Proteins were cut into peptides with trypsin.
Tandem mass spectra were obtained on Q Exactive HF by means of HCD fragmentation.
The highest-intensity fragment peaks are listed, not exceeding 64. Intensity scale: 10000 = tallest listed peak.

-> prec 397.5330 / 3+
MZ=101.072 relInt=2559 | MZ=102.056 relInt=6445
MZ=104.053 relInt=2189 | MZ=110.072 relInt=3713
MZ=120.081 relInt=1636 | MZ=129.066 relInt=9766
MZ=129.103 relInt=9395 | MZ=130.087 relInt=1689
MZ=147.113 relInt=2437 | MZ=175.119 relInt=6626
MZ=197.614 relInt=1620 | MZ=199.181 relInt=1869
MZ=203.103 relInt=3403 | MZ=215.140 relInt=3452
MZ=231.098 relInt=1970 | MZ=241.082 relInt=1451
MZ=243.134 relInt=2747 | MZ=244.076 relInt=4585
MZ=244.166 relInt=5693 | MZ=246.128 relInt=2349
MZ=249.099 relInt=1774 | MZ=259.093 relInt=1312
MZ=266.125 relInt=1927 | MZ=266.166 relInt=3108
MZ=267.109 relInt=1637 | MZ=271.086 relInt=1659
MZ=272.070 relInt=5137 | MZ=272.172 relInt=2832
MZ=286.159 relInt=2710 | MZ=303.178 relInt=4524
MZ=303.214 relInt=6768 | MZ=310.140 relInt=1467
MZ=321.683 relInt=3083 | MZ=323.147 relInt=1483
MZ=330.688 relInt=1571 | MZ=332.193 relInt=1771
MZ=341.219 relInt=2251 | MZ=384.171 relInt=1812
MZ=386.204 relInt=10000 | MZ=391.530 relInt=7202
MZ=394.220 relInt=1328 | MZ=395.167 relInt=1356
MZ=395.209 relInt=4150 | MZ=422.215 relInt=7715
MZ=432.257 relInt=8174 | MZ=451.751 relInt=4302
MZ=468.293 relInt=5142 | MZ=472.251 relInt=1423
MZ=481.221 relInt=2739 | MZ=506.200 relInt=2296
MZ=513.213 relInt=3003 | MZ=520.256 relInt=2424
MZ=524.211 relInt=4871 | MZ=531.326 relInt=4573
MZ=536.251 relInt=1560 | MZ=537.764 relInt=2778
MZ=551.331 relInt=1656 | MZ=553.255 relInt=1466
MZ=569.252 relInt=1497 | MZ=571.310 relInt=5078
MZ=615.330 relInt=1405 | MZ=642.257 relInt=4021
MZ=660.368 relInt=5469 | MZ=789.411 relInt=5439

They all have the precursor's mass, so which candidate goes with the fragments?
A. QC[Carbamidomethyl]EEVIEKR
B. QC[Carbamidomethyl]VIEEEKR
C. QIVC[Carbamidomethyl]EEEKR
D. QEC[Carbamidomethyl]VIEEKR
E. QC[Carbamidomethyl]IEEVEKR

Option E. Count of matched b and y ions: 4 for A, 4 for B, 4 for C, 3 for D and 10 for E.

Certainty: 0.99
Identified fragments:
a(1)	101.072
imm. E	102.056
y(1)	175.119
y(4)^2+	266.166
b(2)-18	271.086
b(2)-17	272.070
y(2)	303.214
y(5)-18^2+	321.683
y(5)^2+	330.688
b(3)-18	384.171
y(6)-18^2+	386.204
precursor-18^3+	391.530
y(6)^2+	395.209
y(3)	432.257
y(7)^2+	451.751
b(4)-18	513.213
y(4)	531.326
b(5)-18	642.257
y(5)	660.368
y(6)	789.411